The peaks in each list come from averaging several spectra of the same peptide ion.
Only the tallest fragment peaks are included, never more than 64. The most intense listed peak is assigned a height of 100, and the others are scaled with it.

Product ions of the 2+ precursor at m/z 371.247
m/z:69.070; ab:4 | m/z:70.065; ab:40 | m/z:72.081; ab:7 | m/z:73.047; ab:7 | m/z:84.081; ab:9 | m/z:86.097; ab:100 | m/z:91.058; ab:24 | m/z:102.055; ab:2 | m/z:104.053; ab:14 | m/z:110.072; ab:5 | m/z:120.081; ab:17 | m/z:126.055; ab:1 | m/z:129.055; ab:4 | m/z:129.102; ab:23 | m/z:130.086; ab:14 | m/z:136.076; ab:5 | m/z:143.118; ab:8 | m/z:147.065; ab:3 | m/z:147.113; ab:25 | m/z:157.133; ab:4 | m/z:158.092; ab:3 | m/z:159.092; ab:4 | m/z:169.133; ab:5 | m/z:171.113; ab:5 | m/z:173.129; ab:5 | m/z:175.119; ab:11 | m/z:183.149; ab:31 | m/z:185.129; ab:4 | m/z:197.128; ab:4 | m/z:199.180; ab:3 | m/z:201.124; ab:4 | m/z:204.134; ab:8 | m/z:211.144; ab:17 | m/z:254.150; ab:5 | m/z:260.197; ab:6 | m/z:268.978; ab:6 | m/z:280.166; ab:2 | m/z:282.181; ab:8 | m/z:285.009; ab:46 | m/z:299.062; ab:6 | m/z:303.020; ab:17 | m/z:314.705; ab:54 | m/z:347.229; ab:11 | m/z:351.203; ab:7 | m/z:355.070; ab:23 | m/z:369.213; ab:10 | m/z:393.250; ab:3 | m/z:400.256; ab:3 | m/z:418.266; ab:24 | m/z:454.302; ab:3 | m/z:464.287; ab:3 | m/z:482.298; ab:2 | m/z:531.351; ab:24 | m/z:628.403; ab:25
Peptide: IPLASLK [0.99]
Modifications: none; Molecular formula: C35H64N8O9; Intensity explained: 63%; Bonds covered: 6 of 6; Organism: Escherichia coli; Residues the ladder does not order: none
Annotation: 70.065 (imm(P)) | 84.081 (imm(K-NH3)) | 86.097 (imm(L/I)) | 129.102 (y1-H2O) | 130.086 (y1-NH3) | 147.113 (y1) | 157.133 (int(LA-CO)) | 183.149 (a2) | 185.129 (int(LA)) | 201.124 (y4-NH3++) | 211.144 (b2) | 260.197 (y2) | 282.181 (int(PLA)) | 314.705 (y6++) | 347.229 (y3) | 369.213 (int(PLAS)) | 400.256 (y4-H2O) | 418.266 (y4) | 454.302 (a5) | 464.287 (b5-H2O) | 482.298 (b5) | 531.351 (y5) | 628.403 (y6)

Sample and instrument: Derived from Escherichia coli. Method used for fragmentation: HCD.